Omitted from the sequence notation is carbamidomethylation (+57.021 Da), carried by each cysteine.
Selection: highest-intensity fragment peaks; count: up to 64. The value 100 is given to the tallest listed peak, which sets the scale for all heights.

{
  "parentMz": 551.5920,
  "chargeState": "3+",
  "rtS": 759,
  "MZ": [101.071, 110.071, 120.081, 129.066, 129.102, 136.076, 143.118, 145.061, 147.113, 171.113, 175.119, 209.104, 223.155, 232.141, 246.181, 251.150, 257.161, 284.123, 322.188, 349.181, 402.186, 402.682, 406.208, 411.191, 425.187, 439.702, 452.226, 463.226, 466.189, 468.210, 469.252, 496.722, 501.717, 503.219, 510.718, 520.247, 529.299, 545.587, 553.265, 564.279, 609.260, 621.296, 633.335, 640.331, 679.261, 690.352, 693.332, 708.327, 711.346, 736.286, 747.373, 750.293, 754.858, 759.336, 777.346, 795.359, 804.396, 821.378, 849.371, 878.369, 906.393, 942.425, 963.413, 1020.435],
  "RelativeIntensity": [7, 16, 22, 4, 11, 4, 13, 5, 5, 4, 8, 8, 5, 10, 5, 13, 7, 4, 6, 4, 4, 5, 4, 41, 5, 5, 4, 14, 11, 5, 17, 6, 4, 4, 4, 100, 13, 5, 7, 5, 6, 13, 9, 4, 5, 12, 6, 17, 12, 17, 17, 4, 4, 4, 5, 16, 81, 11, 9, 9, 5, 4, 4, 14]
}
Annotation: 175.12 = y1; 349.18 = y3; 564.28 = y5; 621.30 = y6; 708.33 = y7; 795.36 = y8; 942.43 = y9; 209.10 = b2; 322.19 = b3; 711.35 = b7; 777.35 = y8-H2O; 693.33 = b7-H2O; 545.59 = prec-H2O+++; 101.07 = Q immonium; 110.07 = H immonium; 120.08 = F immonium
Hits: {"AHLSSSQFSSGSQSSR": 0.99}
Calculated mass: 1651.7550 Da
Backbone bonds with an ion: 9 of 15
Organism: Homo sapiens
Observed mass: 1651.754 Da

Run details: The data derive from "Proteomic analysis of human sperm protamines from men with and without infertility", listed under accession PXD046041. The sample derives from Homo sapiens. The study assesses protamine isoforms and post-translational modifications in human sperm to find how they differ in infertile men with reduced sperm motility or low sperm count. Sperm from fertile normozoospermic men, infertile asthenozoospermic men and infertile oligoasthenoteratozoospermic men were analysed by top-down and bottom-up LC-MS. These bottom-up runs digest gel-isolated protamine bands with trypsin, chymotrypsin or elastase. Hypotonic sperm lysis, reduction/alkylation, HCl acid extraction and TCA precipitation of protamines; SDS-PAGE protamine 1/2 bands digested with trypsin, chymotrypsin or elastase; nanoLC C18 30 min gradient, Orbitrap Fusion Lumos data-dependent MS/MS. Sample conditions: material: sperm; extract: acid-extracted protamines, gel bands of protamine 1 and 2. Proteins were cut into peptides with trypsin. Note that the instrument was Orbitrap Fusion Lumos.